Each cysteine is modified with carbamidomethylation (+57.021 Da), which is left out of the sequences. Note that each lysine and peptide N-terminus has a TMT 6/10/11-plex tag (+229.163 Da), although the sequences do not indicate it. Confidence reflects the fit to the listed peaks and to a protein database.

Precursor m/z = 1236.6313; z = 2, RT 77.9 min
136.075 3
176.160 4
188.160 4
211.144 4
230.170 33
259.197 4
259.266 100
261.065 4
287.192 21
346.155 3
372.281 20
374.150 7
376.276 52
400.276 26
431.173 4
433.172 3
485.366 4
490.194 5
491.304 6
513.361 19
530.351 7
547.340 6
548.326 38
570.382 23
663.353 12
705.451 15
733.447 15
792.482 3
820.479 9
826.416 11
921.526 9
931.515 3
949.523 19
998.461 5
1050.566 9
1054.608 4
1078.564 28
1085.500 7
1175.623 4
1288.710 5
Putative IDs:
1) GILGYSEEPLVSGDYN(+0.98)GN(+0.98)K (99%)
Modified residues: deamidation on N16 and deamidation on N18; Elemental formula: C104[13C]8H172N22[15N]2O38; Theoretical neutral mass: 2471.2473 Da; Precursor mass error: +0.3 ppm; Bond coverage: 17 of 18; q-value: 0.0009
Interpreted peaks:
136.075 3 immonium Y
176.160 4 none
188.160 4 none
211.144 4 int PL
230.170 33 whole tag
259.197 4 a(1)
259.266 100 none
261.065 4 none
287.192 21 b(1)
346.155 3 none
372.281 20 a(2)
374.150 7 none
376.276 52 y(1)
400.276 26 b(2)
431.173 4 none
433.172 3 none
485.366 4 a(3)
490.194 5 none
491.304 6 y(2)
513.361 19 b(3)
530.351 7 none
547.340 6 none
548.326 38 y(3)
570.382 23 b(4)
663.353 12 y(4)
705.451 15 a(5)
733.447 15 b(5)
792.482 3 a(6)
820.479 9 b(6)
826.416 11 y(5)
921.526 9 a(7)
931.515 3 b(7)-H2O
949.523 19 b(7)
998.461 5 y(7)
1050.566 9 a(8)
1054.608 4 none
1078.564 28 b(8)
1085.500 7 y(8)
1175.623 4 b(9)
1288.710 5 b(10)

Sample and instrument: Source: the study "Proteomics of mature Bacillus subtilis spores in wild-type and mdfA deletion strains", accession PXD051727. In terms of species, the sample is from Bacillus subtilis PY79. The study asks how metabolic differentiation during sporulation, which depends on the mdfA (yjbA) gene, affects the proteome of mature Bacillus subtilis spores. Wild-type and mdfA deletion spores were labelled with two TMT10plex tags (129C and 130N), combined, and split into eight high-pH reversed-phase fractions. Recorded for this sample: strain: PY79; material: mature spores; extract: high pH reversed-phase peptide fraction; fraction: 2. Proteolysis was carried out with trypsin. Instrument for these spectra: Orbitrap Fusion.